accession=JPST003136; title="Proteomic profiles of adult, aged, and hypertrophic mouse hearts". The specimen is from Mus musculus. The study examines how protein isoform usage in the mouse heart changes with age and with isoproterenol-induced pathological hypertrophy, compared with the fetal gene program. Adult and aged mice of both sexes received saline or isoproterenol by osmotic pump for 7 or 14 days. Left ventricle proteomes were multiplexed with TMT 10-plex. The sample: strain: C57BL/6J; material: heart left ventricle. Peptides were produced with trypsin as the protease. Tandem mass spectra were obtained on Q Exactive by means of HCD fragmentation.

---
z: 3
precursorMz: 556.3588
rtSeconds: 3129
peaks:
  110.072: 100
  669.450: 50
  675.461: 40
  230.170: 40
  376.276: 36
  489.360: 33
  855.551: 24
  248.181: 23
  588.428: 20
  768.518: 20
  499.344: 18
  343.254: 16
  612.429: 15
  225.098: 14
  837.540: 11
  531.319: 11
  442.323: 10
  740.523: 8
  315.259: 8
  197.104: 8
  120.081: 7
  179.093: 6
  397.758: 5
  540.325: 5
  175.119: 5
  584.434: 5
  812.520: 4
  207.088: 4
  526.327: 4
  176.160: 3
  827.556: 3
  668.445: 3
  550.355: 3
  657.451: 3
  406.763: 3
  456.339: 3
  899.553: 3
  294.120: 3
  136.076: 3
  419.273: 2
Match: (+229.16)-LVGLGVSHSVLK(+229.16) - 0.99
Modified residues: a TMT 6/10/11-plex tag on the N-terminus and a TMT 6/10/11-plex tag on K12
Elemental formula: C71[13C]8H137N17[15N]2O19
Matched intensity: 89%
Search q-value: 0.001
From protein: Cytochrome b-c1 complex subunit 2, mitochondrial (Uqcrc2, Q9DB77)
Residues: 220-231
Precursor neutral mass: 1666.055 Da
Residues the ladder does not order: none
Peak labels:
mz,ion
110.072,immonium H
669.450,b(5)
675.461,y(4)
230.170,tag ion
376.276,y(1)
489.360,y(2)
855.551,b(7)
588.428,y(3)
768.518,b(6)
499.344,b(3)
343.254,b(1)
612.429,b(4)
225.098,int SH
837.540,b(7)-H2O
531.319,b(9)-H2O^2+
442.323,b(2)
740.523,a(6)
315.259,a(1)
197.104,int SH-CO
397.758,y(5)-H2O^2+
540.325,b(9)^2+
584.434,a(4)
812.520,y(5)
207.088,int SH-H2O
827.556,a(7)
550.355,p-H2O^3+
657.451,y(4)-H2O
406.763,y(5)^2+
899.553,y(6)